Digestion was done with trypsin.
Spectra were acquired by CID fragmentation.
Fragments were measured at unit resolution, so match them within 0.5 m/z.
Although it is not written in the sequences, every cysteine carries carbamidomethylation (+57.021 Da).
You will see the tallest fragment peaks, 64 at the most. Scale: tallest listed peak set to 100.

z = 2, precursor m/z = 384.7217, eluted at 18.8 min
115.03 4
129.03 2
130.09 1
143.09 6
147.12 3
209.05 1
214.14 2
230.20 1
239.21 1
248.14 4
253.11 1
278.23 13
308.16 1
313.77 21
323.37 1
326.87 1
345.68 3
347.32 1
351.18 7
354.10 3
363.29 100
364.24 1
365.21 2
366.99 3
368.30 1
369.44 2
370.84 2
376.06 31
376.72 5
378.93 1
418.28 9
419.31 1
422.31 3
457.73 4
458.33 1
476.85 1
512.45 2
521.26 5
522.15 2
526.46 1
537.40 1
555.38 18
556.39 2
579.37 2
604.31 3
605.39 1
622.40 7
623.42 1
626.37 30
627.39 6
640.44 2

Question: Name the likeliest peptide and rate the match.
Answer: (carb)-VAHAVTK
Certainty: probable, 85%
Other possibilities: another sequence or form [outside chance, 15%]

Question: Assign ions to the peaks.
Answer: 115.03: a1, 129.03: y1-H2O, 143.09: b1, 147.12: y1, 214.14: b2, 248.14: y2, 278.23: y5^2, 313.77: y6^2, 351.18: b3, 376.06: prec-H2O^2, 418.28: y4, 419.31: y4+i, 422.31: b4, 521.26: b5, 522.15: b5+i, 555.38: y5, 556.39: y5+i, 604.31: b6-H2O, 605.39: b6-H2O+i, 622.40: b6, 623.42: b6+i, 626.37: y6, 627.39: y6+i

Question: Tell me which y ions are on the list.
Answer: y1, y2, y4, y5 and y6.

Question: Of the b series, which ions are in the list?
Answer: b1, b2, b3, b4, b5 and b6.

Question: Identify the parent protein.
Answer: Uncharacterized protein YneT (yneT, Q45065), residues 129 to 135.